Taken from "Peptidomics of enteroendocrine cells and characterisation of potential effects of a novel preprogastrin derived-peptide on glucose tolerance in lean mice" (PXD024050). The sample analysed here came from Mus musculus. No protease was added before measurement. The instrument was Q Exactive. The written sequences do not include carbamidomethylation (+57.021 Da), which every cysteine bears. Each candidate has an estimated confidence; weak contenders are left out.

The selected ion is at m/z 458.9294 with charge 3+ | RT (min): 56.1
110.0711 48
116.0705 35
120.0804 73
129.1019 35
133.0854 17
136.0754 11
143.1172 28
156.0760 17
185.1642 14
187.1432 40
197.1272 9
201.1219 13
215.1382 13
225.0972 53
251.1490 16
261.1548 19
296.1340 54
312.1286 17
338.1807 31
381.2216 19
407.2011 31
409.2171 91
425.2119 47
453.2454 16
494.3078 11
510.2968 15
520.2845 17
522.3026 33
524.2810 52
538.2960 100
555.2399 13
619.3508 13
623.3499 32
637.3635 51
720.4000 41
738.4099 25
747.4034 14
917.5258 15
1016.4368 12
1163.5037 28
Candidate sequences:
#1 SHSLLVTLASHLP (confidence 99%)
Mods: none
Molecular formula: C62H103N17O18
Matched intensity: 67%
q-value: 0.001
Precursor neutral mass: 1373.766 Da
Annotation: y1 (116.0705), y4 (453.2454), y5 (524.2810), b2 (225.0972), b3 (312.1286), b4 (425.2119), b5 (538.2960), b6 (637.3635), b7 (738.4099), b4-18 (407.2011), b5-18 (520.2845), b6-18 (619.3508), b7-18 (720.4000), TL-28 internal (187.1432), TL-18 internal (197.1272), SL internal (201.1219), TL internal (215.1382), HL internal (251.1490), ASH internal (296.1340), HSL internal (338.1807), LASH internal (409.2171), Imm-H (110.0711)